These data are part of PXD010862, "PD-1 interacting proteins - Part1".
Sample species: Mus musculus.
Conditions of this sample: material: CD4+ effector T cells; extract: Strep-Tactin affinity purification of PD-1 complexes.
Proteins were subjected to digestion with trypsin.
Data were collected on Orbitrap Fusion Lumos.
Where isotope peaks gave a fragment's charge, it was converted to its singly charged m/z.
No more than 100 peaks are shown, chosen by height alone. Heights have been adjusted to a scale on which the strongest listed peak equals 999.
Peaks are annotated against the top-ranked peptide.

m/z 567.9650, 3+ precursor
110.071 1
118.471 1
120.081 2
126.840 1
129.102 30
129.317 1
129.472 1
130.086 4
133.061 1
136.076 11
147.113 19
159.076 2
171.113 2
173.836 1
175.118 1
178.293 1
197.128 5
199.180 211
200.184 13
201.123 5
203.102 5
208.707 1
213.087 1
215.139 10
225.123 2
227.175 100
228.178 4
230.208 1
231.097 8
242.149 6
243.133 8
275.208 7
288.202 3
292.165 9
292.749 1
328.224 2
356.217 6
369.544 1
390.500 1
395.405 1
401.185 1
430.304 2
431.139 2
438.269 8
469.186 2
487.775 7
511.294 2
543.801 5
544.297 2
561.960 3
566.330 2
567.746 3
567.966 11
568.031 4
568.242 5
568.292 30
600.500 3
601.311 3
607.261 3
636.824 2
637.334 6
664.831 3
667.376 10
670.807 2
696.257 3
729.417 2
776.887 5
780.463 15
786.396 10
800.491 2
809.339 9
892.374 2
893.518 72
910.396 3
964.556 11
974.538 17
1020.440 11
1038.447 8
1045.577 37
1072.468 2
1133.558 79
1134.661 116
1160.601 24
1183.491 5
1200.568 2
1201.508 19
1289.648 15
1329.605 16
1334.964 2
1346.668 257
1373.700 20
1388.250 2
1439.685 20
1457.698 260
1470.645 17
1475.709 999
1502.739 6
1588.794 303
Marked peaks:
110.071  Imm-H
129.102  y1-H2O+
130.086  y1-NH3+
136.076  Imm-Y
147.113  y1+
197.128  internal-LT-H2O
199.180  a2+
200.184  a2+ iso1
215.139  internal-LT
225.123  internal-LE-H2O
227.175  b2+
228.178  b2+ iso1
243.133  internal-LE
275.208  y2+
292.165  internal-YK
328.224  a3+
356.217  b3+
431.139  internal-EGED
438.269  y3+
487.775  y7++
561.960  parent-H2O+++
566.330  y4+
567.966  parent+++
664.831  y11-H2O++
667.376  y5+
780.463  y6+
974.538  y7+
1045.577  y8+
1160.601  y9+
1289.648  y10+
1346.668  y11+
1457.698  y12-H2O+
1475.709  y12+
1588.794  y13+
Candidates, best first: {"LLEGEDAH(+57.02)LTQYKK": "90%"}
Molecular formula: C75H120N20O25 | Monoisotopic mass: 1700.8733 Da | Matched intensity: 81% | Bonds covered: 13 of 13 | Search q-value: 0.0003 | Species: Homo sapiens